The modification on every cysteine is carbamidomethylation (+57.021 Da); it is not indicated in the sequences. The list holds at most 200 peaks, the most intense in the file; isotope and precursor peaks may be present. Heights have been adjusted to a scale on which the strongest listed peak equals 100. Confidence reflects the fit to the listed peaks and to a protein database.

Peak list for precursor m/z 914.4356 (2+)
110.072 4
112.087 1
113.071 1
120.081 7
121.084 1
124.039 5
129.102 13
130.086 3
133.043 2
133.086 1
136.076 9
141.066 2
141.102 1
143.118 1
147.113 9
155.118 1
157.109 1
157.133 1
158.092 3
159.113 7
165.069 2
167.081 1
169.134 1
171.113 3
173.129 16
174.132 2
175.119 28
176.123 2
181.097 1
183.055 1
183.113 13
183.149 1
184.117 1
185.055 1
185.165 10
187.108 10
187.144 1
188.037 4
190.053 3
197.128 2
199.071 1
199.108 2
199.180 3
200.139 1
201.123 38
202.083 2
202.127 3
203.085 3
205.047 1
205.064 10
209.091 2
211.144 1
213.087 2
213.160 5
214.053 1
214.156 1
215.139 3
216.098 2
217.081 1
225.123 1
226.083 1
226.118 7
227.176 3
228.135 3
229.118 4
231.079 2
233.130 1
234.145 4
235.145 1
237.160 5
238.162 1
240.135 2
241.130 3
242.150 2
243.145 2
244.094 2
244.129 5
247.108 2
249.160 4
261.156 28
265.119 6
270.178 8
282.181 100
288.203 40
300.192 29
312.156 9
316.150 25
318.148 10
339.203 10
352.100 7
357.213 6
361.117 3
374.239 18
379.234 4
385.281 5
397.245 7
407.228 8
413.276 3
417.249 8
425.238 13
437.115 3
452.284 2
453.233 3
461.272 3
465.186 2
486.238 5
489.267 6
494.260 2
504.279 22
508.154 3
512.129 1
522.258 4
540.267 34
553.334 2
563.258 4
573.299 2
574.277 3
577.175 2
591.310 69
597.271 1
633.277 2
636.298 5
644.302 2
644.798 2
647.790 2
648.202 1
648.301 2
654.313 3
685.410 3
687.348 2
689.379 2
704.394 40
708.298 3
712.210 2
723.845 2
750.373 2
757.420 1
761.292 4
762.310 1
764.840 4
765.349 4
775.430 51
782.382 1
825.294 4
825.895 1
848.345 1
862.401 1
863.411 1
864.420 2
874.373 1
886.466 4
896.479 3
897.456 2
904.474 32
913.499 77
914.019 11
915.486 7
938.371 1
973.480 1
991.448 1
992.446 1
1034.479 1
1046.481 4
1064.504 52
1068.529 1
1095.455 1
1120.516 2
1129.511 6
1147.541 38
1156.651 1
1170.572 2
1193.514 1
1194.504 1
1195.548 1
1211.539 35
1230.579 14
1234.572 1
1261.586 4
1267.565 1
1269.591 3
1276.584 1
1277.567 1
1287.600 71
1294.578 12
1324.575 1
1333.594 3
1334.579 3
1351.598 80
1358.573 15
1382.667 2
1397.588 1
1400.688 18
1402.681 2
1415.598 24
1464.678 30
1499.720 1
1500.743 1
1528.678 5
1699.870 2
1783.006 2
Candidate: ISVLGM[Oxidation]M[Oxidation]CEALSSELR, 0.99
Mods: oxidation on M6 and oxidation on M7
Precursor error: -0.5 ppm
Share of listed intensity explained: 58%
Backbone bonds with an ion: 14 of 15
Residues the ladder does not order: I1-S2
Explained peaks:
112.087	Imm-R-17
133.043	Imm-C(cam)
143.118	int. LG-28
157.109	y1-18
158.092	y1-17
159.113	int. SV-28
171.113	int. LG
173.129	a2
174.132	a2 M+1
175.119	y1
176.123	y1 M+1
183.113	b2-18
184.117	b2-18 M+1
185.165	int. VL-28
187.108	int. SV
199.071	int. SE-18
201.123	b2
202.127	b2 M+1
205.064	int. GM[Oxidation]
213.160	int. VL
217.081	int. SE
282.181	b3-18
288.203	y2
300.192	b3
318.148	int. LGM[Oxidation]
352.100	int. GM[Oxidation]M[Oxidation]
357.213	int. SVLG
361.117	int. CEA
385.281	a4
413.276	b4
417.249	y3
437.115	int. M[Oxidation]CE
452.284	b5-18
465.186	int. LGM[Oxidation]M[Oxidation]
504.279	y4
508.154	int. M[Oxidation]CEA
512.129	int. GM[Oxidation]M[Oxidation]C
553.334	b6-64
573.299	y5-18
574.277	y5-17
591.310	y5
597.271	y10-18(2+)
704.394	y6
708.298	y12(2+)
757.420	y7-18
764.840	y13(2+)
765.349	y13(2+) M+1
775.430	y7
886.466	y8-18
904.474	y8
1064.504	y9
1147.541	y10-64
1211.539	y10
1294.578	y11-64
1351.598	y12-64
1358.573	y11
1397.588	y12-18
1415.598	y12
1464.678	y13-64
1528.678	y13

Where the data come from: The study's record names Spodoptera frugiperda and Trichoplusia ni. Sample conditions: strain: Sf21; material: cells; extract: tryptic peptides, high pH reversed-phase prefractionated; method: MaxQuant Andromeda peak list, HCD FTMS. Proteins were proteolysed with trypsin. Where isotope peaks gave a fragment's charge, it was converted to its singly charged m/z.